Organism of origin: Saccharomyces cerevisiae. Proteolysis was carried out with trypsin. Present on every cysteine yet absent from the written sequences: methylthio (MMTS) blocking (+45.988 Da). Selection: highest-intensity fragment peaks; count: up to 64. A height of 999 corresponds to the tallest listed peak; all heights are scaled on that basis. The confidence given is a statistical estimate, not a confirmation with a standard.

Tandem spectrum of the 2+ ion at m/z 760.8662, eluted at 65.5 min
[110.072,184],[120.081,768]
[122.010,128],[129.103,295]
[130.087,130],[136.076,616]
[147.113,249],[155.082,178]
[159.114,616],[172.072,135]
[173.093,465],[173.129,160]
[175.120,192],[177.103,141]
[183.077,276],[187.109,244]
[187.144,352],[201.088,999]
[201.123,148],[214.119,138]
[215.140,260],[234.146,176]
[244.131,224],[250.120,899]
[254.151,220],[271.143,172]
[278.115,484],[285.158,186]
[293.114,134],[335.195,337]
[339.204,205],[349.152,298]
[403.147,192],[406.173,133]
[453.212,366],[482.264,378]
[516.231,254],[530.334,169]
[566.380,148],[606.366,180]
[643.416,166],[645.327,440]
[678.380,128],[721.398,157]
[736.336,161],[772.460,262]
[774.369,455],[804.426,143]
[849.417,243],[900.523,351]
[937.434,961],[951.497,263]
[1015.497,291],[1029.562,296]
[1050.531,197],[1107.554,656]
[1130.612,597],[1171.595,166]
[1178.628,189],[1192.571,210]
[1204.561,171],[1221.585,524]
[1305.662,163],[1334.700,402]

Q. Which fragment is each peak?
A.
| m/z | ion |
|---|---|
| 201.09 | b2 |
| 937.43 | y7 |
| 120.08 | immonium F |
| 136.08 | immonium Y |
| 1221.59 | y10 |
| 173.09 | a2 |
| 774.37 | y6 |
| 645.33 | y5 |
| 482.26 | y4 |
| 453.21 | b5-H2O |
| 335.20 | y3 |
| 129.10 | y1-H2O |
| 183.08 | b2-H2O |
| 147.11 | y1 |
| 285.16 | int(AVN) |
| 234.15 | y2 |
| 271.14 | int(VNG) |
| 1204.56 | y10-NH3 |
| 214.12 | int(VN) |
| 172.07 | int(NG) |
| 293.11 | int(YE) |
| 130.09 | y1-NH3 |

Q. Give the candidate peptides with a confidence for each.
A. EAVNGLYEYFTSK (99%)

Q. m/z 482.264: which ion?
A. mz=482.264; ion=y4; description=the last 4 residues (FTSK), charge 1+

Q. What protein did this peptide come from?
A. Phosphatidylinositol 4-kinase STT4 (STT4, P37297), residues 1708 to 1720.